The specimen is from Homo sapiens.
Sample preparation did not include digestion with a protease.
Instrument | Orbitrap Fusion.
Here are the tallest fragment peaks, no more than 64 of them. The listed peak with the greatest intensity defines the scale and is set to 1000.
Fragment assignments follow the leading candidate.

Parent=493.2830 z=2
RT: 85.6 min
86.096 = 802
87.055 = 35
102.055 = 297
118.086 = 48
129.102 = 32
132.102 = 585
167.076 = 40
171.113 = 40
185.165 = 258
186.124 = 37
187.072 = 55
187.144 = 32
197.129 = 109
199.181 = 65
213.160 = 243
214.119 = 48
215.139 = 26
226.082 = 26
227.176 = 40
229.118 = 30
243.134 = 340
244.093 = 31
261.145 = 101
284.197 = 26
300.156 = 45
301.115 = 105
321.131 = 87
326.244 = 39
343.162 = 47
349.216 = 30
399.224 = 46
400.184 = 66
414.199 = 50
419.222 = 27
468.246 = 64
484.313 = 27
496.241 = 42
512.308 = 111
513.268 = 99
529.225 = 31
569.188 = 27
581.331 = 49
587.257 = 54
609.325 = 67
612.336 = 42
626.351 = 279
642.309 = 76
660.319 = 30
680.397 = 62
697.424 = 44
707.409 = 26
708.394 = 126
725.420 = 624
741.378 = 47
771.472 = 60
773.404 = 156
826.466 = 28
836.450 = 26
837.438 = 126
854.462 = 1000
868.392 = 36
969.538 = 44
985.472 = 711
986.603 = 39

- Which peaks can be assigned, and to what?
  132.102 [y1] | 261.145 [y2] | 660.319 [y6] | 773.404 [y7] | 213.160 [b2] | 326.244 [b3] | 512.308 [b5] | 626.351 [b6] | 725.420 [b7] | 854.462 [b8] | 243.134 [y2-H2O] | 642.309 [y6-H2O] | 609.325 [b6-NH3] | 707.409 [b7-H2O] | 708.394 [b7-NH3] | 836.450 [b8-H2O] | 837.438 [b8-NH3] | 185.165 [a2] | 484.313 [a5] | 697.424 [a7] | 826.466 [a8] | 171.113 [int. LG] | 186.124 [int. NV-CO] | 187.072 [int. GE] | 199.181 [int. LL-CO] | 214.119 [int. NV] | 226.082 [int. EN-H2O] | 227.176 [int. LL] | 229.118 [int. VE] | 244.093 [int. EN] | 284.197 [int. LLG] | 300.156 [int. LGE] | 301.115 [int. GEN] | 343.162 [int. ENV] | 400.184 [int. GENV] | 414.199 [int. LGEN] | 86.096 [immonium L/I] | 87.055 [immonium N] | 102.055 [immonium E]

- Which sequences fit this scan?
  - VLLGENVEL - 99%

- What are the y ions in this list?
  y1, y2, y6 and y7.

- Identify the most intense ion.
  The peak at m/z 854.462 is the ion b8, which here means the first 8 residues (VLLGENVE), charge 1+.

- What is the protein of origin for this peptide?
  Hemicentin-1 (HMCN1, Q96RW7), residues 3258 to 3266.